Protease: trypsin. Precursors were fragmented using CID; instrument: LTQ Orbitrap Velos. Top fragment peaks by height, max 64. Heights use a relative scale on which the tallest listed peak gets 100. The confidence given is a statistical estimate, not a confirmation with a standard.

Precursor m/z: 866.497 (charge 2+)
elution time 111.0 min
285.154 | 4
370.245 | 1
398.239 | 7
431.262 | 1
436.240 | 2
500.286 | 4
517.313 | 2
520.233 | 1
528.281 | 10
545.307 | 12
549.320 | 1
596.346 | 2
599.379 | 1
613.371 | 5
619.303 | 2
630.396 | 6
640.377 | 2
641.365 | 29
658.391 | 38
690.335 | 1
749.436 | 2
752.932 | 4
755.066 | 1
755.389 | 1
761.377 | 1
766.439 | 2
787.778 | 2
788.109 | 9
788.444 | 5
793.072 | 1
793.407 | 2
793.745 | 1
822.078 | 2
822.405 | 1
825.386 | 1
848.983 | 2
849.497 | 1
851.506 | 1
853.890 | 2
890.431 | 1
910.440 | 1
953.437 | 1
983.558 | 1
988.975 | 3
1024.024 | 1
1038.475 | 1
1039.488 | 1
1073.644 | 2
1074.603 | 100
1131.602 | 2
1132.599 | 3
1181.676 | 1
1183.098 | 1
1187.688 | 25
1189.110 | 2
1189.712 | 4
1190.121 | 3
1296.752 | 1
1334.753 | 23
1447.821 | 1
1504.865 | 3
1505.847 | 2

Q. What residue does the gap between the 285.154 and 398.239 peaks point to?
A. For a gap of 113.085, the match is leucine or isoleucine (L/I), with residue mass 113.084.

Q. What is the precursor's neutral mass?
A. The expression (m/z − 1.00728) × 2 evaluates to 1730.979 Da.

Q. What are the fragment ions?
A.
436.24 y4
549.32 y5
749.44 y7
1074.60 y10
1187.69 y11
1334.75 y12
1504.87 y14
752.93 y14^2+
285.15 b3
398.24 b4
545.31 b5
658.39 b6
983.56 b9
1296.75 b12
528.28 b5-NH3
640.38 b6-H2O
641.37 b6-NH3
851.51 b8-NH3
370.25 a4
517.31 a5
630.40 a6
431.26 int. LGLF

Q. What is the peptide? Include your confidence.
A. NLGLFIPLN[+0.9840]SILTSTK
How sure: 95%
Could also be: none

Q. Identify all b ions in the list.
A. b3, b4, b5, b6, b9 and b12.

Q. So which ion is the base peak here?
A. For m/z 1074.603, the assignment is y10: the last 10 residues (PLNSILTSTK), charge 1+.